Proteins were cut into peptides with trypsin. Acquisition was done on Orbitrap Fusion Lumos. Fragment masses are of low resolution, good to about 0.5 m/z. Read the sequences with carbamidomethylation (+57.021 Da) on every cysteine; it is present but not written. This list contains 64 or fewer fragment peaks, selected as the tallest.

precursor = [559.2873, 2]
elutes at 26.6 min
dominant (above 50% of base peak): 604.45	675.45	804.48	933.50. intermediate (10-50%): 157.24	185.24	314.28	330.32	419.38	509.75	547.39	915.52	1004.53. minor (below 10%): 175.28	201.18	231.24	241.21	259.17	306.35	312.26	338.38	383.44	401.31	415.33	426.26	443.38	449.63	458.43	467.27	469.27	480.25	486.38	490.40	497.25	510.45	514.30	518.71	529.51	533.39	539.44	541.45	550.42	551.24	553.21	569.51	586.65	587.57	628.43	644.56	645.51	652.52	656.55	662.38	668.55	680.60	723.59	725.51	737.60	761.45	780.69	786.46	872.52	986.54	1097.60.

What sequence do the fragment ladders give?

Precursor at m/z 559.2873 and 2+, hence neutral mass 1116.560 Da.

Stepping through the y ions from the C-terminus, beginning from water plus a proton (19.018):
y1 175.28: +156.26 = R
y2 306.35: +131.07 = M
y3 419.38: +113.03 = L/I
y4 490.40: +71.02 = A
y5 547.39: +56.99 = G
y6 604.45: +57.06 = G
y7 675.45: +71.00 = A
y8 804.48: +129.03 = E
y9 933.50: +129.02 = E
y10 1004.53: +71.03 = A
Delta (MH+ - last y): 113.04 = L/I

b-ion series, N-terminus onward, starting at 1.007 (a proton):
b2 185.24: +184.23 = a gap that could be A + L/I, or P + S
b3 314.28: +129.04 = E
b4 443.38: +129.10 = E
b5 514.30: +70.92 = A
b ion 628.43: +114.13 = a mass that would fit N, or G + G

The peptide that matches is LAEEAGGAIMR, with a calculated mass of 1116.560 Da. The mass differences alone cannot distinguish L from I.

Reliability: secure, 99%
Annotated peaks:
y1 175.28
y2 306.35
y3 419.38
y4 490.40
y5 547.39
y6 604.45
y7 675.45
y7^2 338.38
y8 804.48
y9 933.50
y10 1004.53
b2 185.24
b3 314.28
b4 443.38
b5 514.30
b7 628.43
y3-H2O 401.31
y8-H2O 786.46
y10-H2O 986.54
a4 415.33
a5 486.38
a2 or y1-H2O 157.24
y9-H2O or a10 915.52
parent-H2O^2 550.42